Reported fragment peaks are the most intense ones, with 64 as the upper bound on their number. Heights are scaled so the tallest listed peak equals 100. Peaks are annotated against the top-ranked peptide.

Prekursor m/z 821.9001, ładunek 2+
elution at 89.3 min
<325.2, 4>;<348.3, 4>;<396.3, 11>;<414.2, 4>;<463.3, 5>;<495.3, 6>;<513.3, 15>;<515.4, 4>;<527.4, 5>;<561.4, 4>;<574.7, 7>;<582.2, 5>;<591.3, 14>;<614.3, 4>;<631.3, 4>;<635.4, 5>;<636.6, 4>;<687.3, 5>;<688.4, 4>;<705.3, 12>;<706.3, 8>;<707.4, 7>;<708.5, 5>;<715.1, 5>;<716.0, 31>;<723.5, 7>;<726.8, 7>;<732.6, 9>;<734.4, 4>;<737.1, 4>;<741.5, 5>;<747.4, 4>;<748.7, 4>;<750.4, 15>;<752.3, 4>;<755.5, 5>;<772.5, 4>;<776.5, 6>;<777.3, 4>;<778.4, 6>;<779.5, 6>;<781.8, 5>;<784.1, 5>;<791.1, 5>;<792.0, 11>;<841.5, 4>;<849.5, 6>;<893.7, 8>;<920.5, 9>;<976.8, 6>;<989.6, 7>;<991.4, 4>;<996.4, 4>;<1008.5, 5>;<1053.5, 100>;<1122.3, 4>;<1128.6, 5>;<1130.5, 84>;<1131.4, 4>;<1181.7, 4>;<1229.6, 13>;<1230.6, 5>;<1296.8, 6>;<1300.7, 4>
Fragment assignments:
y6	635.4
y7	750.4
y8	849.5
y9	920.5
y11	1130.5
y12	1229.6
y13	1300.7
b5	414.2
b6	513.3
b8	723.5
b10	893.7
b4-18	325.2
b5-18	396.3
b6-18	495.3
b9-18	776.5
y11 iso1	1131.4
y12 iso1	1230.6
Peptide: SLAAAVPLAVDGENSDN
P(correct): 0.90
Next best: none close
PTMs: none | Molecular formula: C68H111N19O28 | Theoretical neutral mass: 1641.7846 Da | Bond coverage: 7 of 16 | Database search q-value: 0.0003 | Protein: Sucrose synthase (CFC21_096588, A0A9R1LSS4) | Observed mass: 1641.786 Da | Order not shown by the fragments: S1-A4, P7-L8, G12-N17

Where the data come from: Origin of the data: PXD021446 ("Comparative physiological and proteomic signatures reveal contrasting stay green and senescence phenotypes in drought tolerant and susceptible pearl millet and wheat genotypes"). Species listed for the study: Triticum aestivum and [Pennisetum] glaucum subsp. monodii. Protease: trypsin. The instrument was LTQ Orbitrap Elite, and the fragmentation method was CID. Low-resolution MS/MS; allow 0.5 m/z on fragment masses.